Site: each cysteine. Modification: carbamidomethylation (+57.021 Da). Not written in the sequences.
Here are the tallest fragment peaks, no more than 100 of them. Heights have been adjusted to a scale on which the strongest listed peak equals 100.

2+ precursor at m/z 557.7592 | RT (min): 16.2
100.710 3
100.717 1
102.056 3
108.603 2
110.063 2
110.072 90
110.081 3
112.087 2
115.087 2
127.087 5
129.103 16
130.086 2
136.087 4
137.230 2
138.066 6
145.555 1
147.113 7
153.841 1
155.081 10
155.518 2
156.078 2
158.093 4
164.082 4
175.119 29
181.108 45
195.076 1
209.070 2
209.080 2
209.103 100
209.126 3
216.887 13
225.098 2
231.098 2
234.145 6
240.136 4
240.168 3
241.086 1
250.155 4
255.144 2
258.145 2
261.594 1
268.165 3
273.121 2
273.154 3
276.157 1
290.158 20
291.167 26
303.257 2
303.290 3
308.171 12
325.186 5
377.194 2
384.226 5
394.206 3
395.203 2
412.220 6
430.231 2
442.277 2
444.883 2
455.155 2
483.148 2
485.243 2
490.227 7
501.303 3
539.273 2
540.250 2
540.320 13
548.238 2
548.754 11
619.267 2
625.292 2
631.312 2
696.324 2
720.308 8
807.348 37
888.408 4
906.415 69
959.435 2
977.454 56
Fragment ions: 175.119 (y(1)), 490.227 (y(4)), 619.267 (y(5)), 720.308 (y(6)), 807.348 (y(7)), 906.415 (y(8)), 977.454 (y(9)), 209.103 (b(2)), 308.171 (b(3)), 395.203 (b(4)), 625.292 (b(6)), 696.324 (b(7)), 158.093 (y(1)-NH3), 273.121 (y(2)-NH3), 888.408 (y(8)-H2O), 959.435 (y(9)-H2O), 290.158 (b(3)-H2O), 377.194 (b(4)-H2O), 181.108 (a(2)), 548.754 (precursor-H2O++), 231.098 (internal-TE), 240.136 (internal-AVS-H2O), 258.145 (internal-AVS), 102.056 (imm. E), 110.072 (imm. H), 112.087 (imm. R-NH3)
Best match: HAVSTEAEDR
Confidence: almost certain
Mods: none
Calculated monoisotopic mass: 1113.5051 Da
Precursor mass error: -1.1 ppm
Explained intensity: 71%
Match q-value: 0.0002
Source protein: Ankyrin-2 (ANK2, Q01484)
Protein's organism: Homo sapiens
Order taken from the database: E8-D9

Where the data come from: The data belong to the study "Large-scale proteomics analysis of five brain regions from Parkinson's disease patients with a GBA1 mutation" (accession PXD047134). Origin (species): Homo sapiens. Sample conditions: material: brain tissue; clinical group: idiopathic Parkinson's disease. Digestion protease: trypsin. Data were collected with HCD fragmentation on Q Exactive HF.